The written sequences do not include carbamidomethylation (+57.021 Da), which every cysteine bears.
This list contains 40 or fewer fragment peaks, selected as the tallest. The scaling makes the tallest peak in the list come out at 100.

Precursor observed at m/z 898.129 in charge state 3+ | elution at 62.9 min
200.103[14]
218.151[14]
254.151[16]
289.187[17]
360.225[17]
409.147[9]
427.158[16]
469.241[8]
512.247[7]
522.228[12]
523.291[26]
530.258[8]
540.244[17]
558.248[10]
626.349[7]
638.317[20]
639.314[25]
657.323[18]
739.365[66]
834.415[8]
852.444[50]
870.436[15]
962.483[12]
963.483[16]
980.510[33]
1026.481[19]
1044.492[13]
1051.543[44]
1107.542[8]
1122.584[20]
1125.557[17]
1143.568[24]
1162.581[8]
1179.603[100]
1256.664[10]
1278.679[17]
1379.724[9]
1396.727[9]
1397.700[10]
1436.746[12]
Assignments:
  218.151 y2
  289.187 y3
  360.225 y4
  523.291 y5
  638.317 y6
  739.365 y7
  852.444 y8
  980.510 y9
  1051.543 y10
  1122.584 y11
  1179.603 y12
  1278.679 y13
  1379.724 y14
  1436.746 y15
  558.248 b7
  657.323 b8
  870.436 b10
  1044.492 b12
  1143.568 b13
  1256.664 b14
  963.483 y9-NH3
  1162.581 y12-NH3
  427.158 b6-H2O
  540.244 b7-H2O
  639.314 b8-H2O
  1026.481 b12-H2O
  1125.557 b13-H2O
  1396.727 b16-H2O
  1397.700 b16-NH3
  530.258 a7
  200.103 int(AQ)
Proposed peptides:
1) GGN(deam)GGTIVNVSSVIGTVGAAQLTDYAAAK - 0.90
Modified residues: deamidation on N3; Molecular formula: C115H190N32O42; Monoisotopic mass: 2691.3715 Da; Bonds covered: 19 of 28; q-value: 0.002; Species: Gibberella zeae; Observed mass: 2691.365 Da

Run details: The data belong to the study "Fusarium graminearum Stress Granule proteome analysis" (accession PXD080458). The sample under study is from Fusarium graminearum. Conditions of this sample: extract: stress granule-enriched fraction. The protease used was trypsin. Source instrument: Q Exactive.